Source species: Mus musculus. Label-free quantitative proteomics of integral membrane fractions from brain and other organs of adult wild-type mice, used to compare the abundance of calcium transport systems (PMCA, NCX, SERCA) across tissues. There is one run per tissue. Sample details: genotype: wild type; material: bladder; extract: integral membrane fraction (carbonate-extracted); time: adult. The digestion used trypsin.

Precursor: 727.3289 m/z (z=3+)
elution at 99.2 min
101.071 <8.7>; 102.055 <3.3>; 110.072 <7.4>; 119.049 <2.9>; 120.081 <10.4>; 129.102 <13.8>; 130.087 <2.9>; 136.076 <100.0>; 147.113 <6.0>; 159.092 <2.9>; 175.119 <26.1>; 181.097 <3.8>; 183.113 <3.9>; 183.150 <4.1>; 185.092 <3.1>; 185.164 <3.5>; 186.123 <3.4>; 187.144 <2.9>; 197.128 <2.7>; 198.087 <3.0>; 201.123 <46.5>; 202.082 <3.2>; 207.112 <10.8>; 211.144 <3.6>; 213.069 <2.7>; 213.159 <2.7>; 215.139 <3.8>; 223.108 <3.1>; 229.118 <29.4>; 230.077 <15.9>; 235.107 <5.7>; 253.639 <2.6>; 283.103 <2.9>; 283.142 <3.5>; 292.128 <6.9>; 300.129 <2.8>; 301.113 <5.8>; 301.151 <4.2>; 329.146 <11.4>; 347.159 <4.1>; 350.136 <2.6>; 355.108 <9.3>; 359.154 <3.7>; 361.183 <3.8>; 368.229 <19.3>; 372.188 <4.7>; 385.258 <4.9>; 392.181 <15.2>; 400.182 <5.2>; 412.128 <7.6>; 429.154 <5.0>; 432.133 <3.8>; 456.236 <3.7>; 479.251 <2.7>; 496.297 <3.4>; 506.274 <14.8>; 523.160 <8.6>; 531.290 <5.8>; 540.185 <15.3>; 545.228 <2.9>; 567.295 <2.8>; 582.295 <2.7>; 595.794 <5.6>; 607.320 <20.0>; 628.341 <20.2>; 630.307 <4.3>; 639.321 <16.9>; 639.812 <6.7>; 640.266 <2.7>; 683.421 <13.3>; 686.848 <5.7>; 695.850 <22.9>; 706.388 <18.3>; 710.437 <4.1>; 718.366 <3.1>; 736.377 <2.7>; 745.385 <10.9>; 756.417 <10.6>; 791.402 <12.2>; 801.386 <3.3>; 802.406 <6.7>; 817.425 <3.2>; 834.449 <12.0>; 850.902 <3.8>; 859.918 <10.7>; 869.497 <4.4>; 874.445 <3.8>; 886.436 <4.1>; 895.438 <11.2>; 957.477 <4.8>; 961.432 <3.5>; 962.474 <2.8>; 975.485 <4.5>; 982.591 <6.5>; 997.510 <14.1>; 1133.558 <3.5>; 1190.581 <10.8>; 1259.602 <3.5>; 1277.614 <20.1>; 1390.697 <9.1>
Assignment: C(+39.99)PNGQVDSNDIYQVTPAYR
ID confidence: 70%
Precursor neutral mass: 2178.965 Da
Fragment ions: {"101.071": "imm. Q", "136.076": "imm. Y", "175.119": "y1+", "213.069": "a2+", "253.639": "y4++", "300.129": "int. NGQ", "355.108": "b3+", "392.181": "int. DIY", "400.182": "int. GQVD", "412.128": "b4+", "432.133": "int. DSND", "506.274": "y4+", "523.160": "b5-NH3+", "540.185": "b5+", "607.320": "y5+", "706.388": "y6+", "817.425": "y7-NH3+", "834.449": "y7+", "997.510": "y8+"}